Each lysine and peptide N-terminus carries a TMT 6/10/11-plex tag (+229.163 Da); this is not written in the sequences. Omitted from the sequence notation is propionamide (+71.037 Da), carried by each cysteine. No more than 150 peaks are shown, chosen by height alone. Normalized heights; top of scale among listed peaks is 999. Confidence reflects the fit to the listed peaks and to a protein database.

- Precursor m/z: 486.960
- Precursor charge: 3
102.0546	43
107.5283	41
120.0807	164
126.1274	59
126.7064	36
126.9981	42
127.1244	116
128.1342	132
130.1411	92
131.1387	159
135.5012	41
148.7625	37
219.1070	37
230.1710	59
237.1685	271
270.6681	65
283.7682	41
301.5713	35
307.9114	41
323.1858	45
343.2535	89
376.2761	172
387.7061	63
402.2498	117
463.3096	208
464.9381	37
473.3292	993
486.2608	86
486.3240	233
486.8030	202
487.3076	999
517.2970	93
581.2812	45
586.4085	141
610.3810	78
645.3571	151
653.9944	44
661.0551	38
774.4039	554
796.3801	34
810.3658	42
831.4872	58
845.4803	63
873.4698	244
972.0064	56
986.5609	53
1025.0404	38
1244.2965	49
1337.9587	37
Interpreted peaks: 376.2761: y1, 473.3292: y2, 237.1685: y2^2, 586.4085: y3, 343.2535: b1, 517.2970: b2, 645.3571: b3, 774.4039: b4, 873.4698: b5, 986.5609: b6, 845.4803: a5, 102.0546: imm E, 230.1710: cleaved tag, 126.1274: tag reporter, 127.1244: tag reporter, 128.1342: tag reporter, 130.1411: tag reporter, 131.1387: tag reporter
Matches:
* ICQEVLPK (confidence 90%)
Modifications: only the fixed ones; Molecular formula: C60[13C]8H117N13[15N]2O17S; Protein match: Protein NipSnap homolog 2 (Nipsnap2, O55126); Location: 87-94

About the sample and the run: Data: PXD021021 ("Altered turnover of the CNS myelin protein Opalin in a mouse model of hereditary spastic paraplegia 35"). The sample under study is from Mus musculus. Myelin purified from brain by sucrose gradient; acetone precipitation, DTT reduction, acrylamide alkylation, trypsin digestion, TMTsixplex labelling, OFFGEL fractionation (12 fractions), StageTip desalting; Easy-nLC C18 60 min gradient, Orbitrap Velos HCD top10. Experimental condition: material: brain myelin; mixed conditions: wild type and FA2H knockout at 6, 13 and 17 months. Digestion: trypsin. The instrument was LTQ Orbitrap Velos. The peak lists were processed by MaxQuant, which moves fragments of known charge to their 1+ m/z.